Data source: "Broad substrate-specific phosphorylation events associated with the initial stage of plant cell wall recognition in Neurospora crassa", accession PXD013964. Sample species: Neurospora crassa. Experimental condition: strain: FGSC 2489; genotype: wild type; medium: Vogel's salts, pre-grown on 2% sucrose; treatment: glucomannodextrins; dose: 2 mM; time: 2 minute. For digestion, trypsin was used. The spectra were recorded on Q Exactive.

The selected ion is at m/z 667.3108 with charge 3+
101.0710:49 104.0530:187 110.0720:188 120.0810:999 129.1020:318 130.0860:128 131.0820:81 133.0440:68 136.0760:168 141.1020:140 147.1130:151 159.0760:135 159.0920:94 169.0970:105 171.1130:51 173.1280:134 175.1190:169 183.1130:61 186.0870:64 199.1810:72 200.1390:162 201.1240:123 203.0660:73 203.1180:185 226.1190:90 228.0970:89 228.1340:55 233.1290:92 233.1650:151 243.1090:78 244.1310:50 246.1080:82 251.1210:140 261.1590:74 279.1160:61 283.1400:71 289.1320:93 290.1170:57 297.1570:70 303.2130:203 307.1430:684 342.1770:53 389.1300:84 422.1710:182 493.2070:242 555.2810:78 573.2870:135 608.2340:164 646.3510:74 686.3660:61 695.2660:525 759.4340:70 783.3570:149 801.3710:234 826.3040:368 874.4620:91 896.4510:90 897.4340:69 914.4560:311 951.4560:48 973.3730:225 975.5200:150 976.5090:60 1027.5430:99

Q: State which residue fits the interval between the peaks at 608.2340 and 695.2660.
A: The step is 87.0320; serine (S) has residue mass 87.0320 and matches it.

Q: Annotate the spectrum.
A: {"y1 +K": 147.1130, "y2 +C[Carbamidomethyl]": 307.1430, "y3 +D": 422.1710, "y4 +A": 493.2070, "y5 +D": 608.2340, "y6 +S": 695.2660, "y7 +M": 826.3040, "y8 +F": 973.3730, "b2 +AN": 186.0870, "b3 +G": 243.1090, "b4 +V": 342.1770, "b8": 801.3710, "b9 +I": 914.4560, "b10 +L": 1027.5430, "y1-18": 129.1020, "y1-17": 130.0860, "y2-18": 289.1320, "y2-17": 290.1170, "b8-18": 783.3570, "b9-18": 896.4510, "b9-17": 897.4340, "SI-28 internal": 173.1280, "SI-18 internal": 183.1130, "SI internal": 201.1240, "SD internal": 203.0660, "LF-28 internal": 233.1650, "KD internal": 244.1310, "FM-28 internal": 251.1210, "LF internal": 261.1590, "FM internal": 279.1160, "SDAD internal": 389.1300, "M immonium": 104.0530, "F immonium": 120.0810, "C(cam) immonium": 133.0440}

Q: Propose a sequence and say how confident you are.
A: ANGVKDESILFMSDADC[Carbamidomethyl]K, probability 0.99

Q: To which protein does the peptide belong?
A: Thioredoxin peroxidase (NCU03151, Q7SDU1), residues 100 to 117.